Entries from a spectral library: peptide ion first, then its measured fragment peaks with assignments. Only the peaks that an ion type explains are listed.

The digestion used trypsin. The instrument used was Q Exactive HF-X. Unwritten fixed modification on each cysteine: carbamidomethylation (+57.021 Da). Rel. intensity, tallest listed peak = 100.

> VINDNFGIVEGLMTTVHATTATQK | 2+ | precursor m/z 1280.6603
185.165,27 = a2
213.158,19 = b2
230.076,14 = int. ND
318.178,13 = int. FGI
344.117,21 = int. NDN
376.217,15 = y3
442.225,17 = b4
447.249,16 = y4
491.184,32 = int. NDNF
548.300,15 = y5
556.267,24 = b5
649.345,24 = y6
686.312,26 = b6-NH3
703.347,28 = b6
720.382,42 = y7
743.331,40 = b7-NH3
760.350,26 = b7
856.420,32 = b8-NH3
857.443,100 = y8
929.474,14 = y18^2+
956.498,22 = y9
1057.547,28 = y10
1140.573,16 = b11-H2O
1158.593,42 = b11
1272.640,21 = y12-NH3
1289.627,42 = y12
1402.719,16 = b13
1442.698,18 = y14-NH3
1459.730,65 = y14
1571.770,19 = y15-NH3
1588.770,53 = y15
1687.861,57 = y16
1857.961,22 = y18
P(correct): 99%